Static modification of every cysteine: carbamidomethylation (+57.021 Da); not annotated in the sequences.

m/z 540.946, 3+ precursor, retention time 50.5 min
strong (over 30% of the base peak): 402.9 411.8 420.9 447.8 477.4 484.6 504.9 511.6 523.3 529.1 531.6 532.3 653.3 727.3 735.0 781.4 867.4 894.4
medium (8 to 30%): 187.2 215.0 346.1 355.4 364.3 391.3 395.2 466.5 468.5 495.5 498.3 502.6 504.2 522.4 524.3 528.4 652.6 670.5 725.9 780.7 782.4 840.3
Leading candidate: AHTSTTQLQEELEK(+6)
Probability correct: 99%
Modified residues: a heavy SILAC label on K14
Formula: C61[13C]6H111N19O27
Calculated monoisotopic mass: 1619.8098 Da
Intensity explained: 46%
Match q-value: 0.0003
Measured neutral mass: 1619.816 Da
Residues whose order the peaks leave open: A1-T5
Fragment matches: 395.2 -> y(3), 524.3 -> y(4), 653.3 -> y(5), 781.4 -> y(6), 391.3 -> y(6)++, 894.4 -> y(7), 447.8 -> y(7)++, 511.6 -> y(8)++, 498.3 -> b(5), 727.3 -> b(7), 364.3 -> b(7)++, 840.3 -> b(8), 420.9 -> b(8)++, 484.6 -> b(9)++, 670.5 -> b(12)++, 735.0 -> b(13)++, 355.4 -> b(7)-H2O++, 411.8 -> b(8)-H2O++, 725.9 -> b(13)-H2O++, 782.4 -> y(6) M+1

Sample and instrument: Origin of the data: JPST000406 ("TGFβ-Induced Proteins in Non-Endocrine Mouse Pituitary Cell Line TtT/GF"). This one is from Mus musculus. Conditions of this sample: strain: TtT/GF; material: cultured cells; silac mix: vehicle (light) and SB431542 TGFβ receptor I inhibitor (heavy); fraction: fraction 6. Digested with trypsin. The instrument in this experiment was LTQ Orbitrap. Fragment masses are of low resolution, good to about 0.5 m/z.